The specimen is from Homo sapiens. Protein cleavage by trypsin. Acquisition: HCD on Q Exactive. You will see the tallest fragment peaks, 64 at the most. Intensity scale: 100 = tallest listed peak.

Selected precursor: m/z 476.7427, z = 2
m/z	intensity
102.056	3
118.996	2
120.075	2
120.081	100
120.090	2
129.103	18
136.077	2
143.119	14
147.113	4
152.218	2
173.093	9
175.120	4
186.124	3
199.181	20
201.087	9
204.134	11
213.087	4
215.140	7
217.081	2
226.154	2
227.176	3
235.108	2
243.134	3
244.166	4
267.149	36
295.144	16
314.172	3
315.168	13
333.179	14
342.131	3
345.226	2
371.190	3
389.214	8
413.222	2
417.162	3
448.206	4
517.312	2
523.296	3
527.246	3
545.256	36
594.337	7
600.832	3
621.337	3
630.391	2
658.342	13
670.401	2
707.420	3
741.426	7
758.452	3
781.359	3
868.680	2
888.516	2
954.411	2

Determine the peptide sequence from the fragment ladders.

Given a precursor m/z of 476.7427 and a charge of 2+, the neutral mass equals 951.471 Da.

Reading the y ions from the C-terminus, with water plus a proton (19.018) as the start:
y1 147.113: +128.095 = K
y2 204.134: +57.021 = G
y3 333.179: +129.045 = E
y4 448.206: +115.027 = D
y5 545.256: +97.050 = P
y6 658.342: +113.086 = L/I
From the last y ion up to MH+: 294.14 = a mass that would fit F + F

Together the steps give [gap 294.14]LPDEGK, with each open stretch written as its mass. Any L could be I.

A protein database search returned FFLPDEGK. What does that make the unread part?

294.14 Da is FF, whose residues add up to 294.137.
Its calculated mass is 951.470 Da, and the precursor gives 951.471.

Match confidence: 0.99
Labelled peaks: 147.11 -> y(1) | 204.13 -> y(2) | 333.18 -> y(3) | 448.21 -> y(4) | 545.26 -> y(5) | 658.34 -> y(6) | 295.14 -> b(2) | 129.10 -> y(1)-H2O | 186.12 -> y(2)-H2O | 315.17 -> y(3)-H2O | 527.25 -> y(5)-H2O | 267.15 -> a(2) | 213.09 -> internal-PD | 342.13 -> internal-PDE | 102.06 -> immonium E | 120.08 -> immonium F